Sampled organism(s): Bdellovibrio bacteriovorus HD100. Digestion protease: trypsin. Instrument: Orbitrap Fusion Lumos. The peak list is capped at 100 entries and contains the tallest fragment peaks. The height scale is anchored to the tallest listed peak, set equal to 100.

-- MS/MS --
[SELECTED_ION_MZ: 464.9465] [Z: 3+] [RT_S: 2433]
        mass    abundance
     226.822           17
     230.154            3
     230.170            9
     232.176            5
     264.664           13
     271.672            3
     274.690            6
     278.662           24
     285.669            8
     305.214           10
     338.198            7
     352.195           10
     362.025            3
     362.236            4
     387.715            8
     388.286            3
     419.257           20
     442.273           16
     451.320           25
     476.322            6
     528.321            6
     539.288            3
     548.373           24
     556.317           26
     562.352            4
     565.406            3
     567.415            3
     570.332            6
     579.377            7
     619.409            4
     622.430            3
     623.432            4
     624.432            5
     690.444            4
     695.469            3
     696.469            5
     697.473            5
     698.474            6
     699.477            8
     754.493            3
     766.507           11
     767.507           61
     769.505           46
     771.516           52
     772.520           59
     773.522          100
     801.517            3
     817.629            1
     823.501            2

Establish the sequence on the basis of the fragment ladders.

At charge 3+, a precursor m/z of 464.9465 gives a neutral mass of 1391.818 Da.

y series, reading in from the C-terminus, initial value water plus a proton (19.018):
y1 451.320: +432.302 = K(+304.21)
y2 548.373: +97.053 = P
y3 619.409: +71.036 = A
y4 690.444: +71.035 = A
Last y ion to whole peptide (MH+): 702.38 = an unassigned stretch

b series, N-terminal end first, starting from the mass of a proton (1.007):
b1 419.257: +418.250 = N with the terminal +304.21
b2 556.317: +137.060 = H

The complement of y 690.444 lies 147.07 from b 556.317: F

Spectrum assigned to (+304.21)-NHFAAPK(+304.21) (calc. 1391.817 Da).

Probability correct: 0.99
Matched peaks:
| m/z | ion |
|---|---|
| 274.690 | y2²⁺ |
| 278.662 | b2²⁺ |
| 305.214 | tag ion |
| 352.195 | b3²⁺ |
| 387.715 | b4²⁺ |
| 419.257 | b1 |
| 451.320 | y1 |
| 528.321 | a2 |
| 539.288 | b2-NH3 |
| 548.373 | y2 |
| 556.317 | b2 |
| 619.409 | y3 |
| 690.444 | y4 |